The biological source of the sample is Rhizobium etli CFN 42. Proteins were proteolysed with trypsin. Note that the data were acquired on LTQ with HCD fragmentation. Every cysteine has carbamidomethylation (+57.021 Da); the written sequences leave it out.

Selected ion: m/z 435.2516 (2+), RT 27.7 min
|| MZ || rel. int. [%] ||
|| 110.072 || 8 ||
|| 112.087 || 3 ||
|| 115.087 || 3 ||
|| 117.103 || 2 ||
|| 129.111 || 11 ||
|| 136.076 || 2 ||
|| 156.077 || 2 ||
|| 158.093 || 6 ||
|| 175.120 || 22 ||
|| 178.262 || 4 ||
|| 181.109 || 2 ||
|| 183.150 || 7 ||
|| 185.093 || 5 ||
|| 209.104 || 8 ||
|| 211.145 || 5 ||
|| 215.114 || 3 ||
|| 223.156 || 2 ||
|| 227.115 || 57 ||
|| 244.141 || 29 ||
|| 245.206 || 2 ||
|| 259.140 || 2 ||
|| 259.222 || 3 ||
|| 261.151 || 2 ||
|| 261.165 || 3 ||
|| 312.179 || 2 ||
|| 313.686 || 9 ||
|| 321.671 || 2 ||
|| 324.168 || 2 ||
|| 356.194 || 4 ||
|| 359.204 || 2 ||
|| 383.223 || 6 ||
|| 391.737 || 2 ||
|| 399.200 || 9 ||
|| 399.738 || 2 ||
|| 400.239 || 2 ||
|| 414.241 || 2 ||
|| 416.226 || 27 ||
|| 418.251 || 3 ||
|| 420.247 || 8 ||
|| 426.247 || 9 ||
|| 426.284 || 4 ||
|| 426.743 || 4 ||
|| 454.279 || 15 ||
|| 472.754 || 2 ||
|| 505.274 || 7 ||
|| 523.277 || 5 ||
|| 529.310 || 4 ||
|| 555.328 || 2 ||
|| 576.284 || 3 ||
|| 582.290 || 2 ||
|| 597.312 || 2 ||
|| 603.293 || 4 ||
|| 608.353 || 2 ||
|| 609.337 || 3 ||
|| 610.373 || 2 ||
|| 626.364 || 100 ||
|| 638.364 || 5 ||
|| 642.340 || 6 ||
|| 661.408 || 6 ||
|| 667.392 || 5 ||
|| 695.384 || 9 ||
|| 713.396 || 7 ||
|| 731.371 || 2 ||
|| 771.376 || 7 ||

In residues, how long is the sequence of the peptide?
Length: 8 residues.

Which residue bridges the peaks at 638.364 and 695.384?
The match is glycine (G): gap 57.020, residue mass 57.021.

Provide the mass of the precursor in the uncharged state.
The value is 868.489 Da, the product of (m/z − 1.00728) and 2.

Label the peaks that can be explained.
112.087: imm(R-NH3), 158.093: y1-NH3, 175.120: y1, 183.150: internal PL-CO, 185.093: internal PS, 211.145: internal PL, 215.114: y2-NH3, 227.115: b2-NH3, 244.141: b2, 313.686: y6^2, 324.168: b3-NH3, 383.223: y7-NH3^2, 391.737: y7^2, 399.200: y4-NH3, 416.226: y4, 426.247: precursor-H2O^2, 426.284: a4, 426.743: precursor-NH3^2, 454.279: b4, 529.310: y5, 608.353: y6-H2O, 609.337: y6-NH3, 610.373: a6, 626.364: y6, 638.364: b6, 667.392: a7, 695.384: b7

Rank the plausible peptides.
SRPLPSGR
Confidence in the match: high, 99%

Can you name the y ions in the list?
y1, y4, y5, y6 and y7.

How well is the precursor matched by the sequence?
Against the calculated m/z of 435.2512, the error is +0.9 ppm.

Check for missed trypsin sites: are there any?
Zero.

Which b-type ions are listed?
b2, b4, b6 and b7.